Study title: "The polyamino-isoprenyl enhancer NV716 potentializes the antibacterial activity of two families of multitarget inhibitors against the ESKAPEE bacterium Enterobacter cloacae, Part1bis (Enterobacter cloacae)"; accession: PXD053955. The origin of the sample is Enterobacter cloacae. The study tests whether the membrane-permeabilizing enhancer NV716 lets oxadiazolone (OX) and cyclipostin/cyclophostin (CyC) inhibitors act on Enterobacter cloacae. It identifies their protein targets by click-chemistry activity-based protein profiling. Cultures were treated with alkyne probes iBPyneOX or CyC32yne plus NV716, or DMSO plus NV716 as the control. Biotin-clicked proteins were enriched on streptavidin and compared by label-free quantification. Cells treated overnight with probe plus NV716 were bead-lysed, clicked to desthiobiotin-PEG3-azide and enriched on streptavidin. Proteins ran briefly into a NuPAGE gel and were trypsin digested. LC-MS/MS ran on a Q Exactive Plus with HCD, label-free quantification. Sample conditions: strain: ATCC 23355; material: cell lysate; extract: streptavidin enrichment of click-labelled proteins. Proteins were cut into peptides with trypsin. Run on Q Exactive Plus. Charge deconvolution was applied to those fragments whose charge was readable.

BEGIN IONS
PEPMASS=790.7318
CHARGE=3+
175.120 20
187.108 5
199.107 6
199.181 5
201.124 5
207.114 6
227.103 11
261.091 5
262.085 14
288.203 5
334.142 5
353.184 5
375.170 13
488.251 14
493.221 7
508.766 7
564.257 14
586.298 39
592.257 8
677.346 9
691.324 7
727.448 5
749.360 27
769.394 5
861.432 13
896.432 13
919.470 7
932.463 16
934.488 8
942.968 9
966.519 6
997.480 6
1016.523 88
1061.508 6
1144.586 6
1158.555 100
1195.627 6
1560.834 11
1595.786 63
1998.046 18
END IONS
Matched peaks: 175.120 (y1), 493.221 (y4), 564.257 (y5), 677.346 (y6), 919.470 (y8), 1016.523 (y9), 508.766 (y9^2), 1144.586 (y10), 1595.786 (y14), 262.085 (b2), 375.170 (b3), 488.251 (b4), 199.107 (int. PE-CO), 201.124 (int. LS), 227.103 (int. PE)
Peptide: TC(cam)IILSSPPEQQPELLAC(cam)ASR
Reliability: 99%
PTMs: carbamidomethylation on C2 and carbamidomethylation on C18
Molecular formula: C100H168N28O34S2
Calculated monoisotopic mass: 2369.1719 Da
Backbone bonds with an ion: 11 of 20
Stretches of unproven order: T1-C2, L5-S7, P8-Q11, E14-L15, C18-S20